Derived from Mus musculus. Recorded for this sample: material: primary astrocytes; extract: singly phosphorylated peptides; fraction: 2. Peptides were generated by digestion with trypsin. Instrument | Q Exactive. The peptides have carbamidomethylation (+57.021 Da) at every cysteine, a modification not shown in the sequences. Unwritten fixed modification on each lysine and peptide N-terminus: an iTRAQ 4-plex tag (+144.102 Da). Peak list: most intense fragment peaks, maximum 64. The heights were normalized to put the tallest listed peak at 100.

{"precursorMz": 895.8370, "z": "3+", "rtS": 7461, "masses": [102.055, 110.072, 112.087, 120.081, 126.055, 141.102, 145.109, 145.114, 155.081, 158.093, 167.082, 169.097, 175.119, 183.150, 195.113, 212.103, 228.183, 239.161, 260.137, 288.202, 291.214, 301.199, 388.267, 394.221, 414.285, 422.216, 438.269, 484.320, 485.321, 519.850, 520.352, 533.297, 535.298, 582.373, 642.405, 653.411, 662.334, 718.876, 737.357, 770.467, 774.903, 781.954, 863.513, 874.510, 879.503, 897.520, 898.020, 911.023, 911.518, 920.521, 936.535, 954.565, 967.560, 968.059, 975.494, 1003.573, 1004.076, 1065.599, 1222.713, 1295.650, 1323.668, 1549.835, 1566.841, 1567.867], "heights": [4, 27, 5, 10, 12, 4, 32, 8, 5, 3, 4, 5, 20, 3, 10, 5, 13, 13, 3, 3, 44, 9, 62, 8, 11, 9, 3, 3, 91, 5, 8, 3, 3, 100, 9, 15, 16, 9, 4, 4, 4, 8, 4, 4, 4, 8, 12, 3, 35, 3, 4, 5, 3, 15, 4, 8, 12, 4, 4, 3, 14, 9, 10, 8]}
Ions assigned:
291.214: y1
388.267: y2
485.321: y3
582.373: y4
653.411: y5
519.850: y7++
260.137: b1
642.405: b4
770.467: b5
936.535: b7-H3PO4
533.297: b8-H3PO4++
1323.668: b10-H3PO4
662.334: b10-H3PO4++
718.876: b11-H3PO4++
1549.835: b12-H3PO4
911.518: b13-H3PO4++
968.059: b14-H3PO4++
1003.573: b15-H3PO4++
141.102: internal AP-CO
169.097: internal AP
195.113: internal PP
102.055: imm(E)
112.087: imm(R-NH3)
145.109: intact tag
1004.076: b15-H3PO4++ iso1
Assignment: DIIRQPS[+79.9663]EEEIIKLAPPPK
Confidence in the match: very high, 99%
Modified residues: phosphorylation on S7; Elemental formula: C110[13C]9H202N28[15N]3O36P; Monoisotopic mass: 2684.4879 Da; Share of listed intensity explained: 65%; Backbone bonds with an ion: 9 of 18; Taxon: Mus musculus; Measured neutral mass: 2684.489 Da; Order not fixed by the main ion series: I2-R4, P6-I12, K13-L14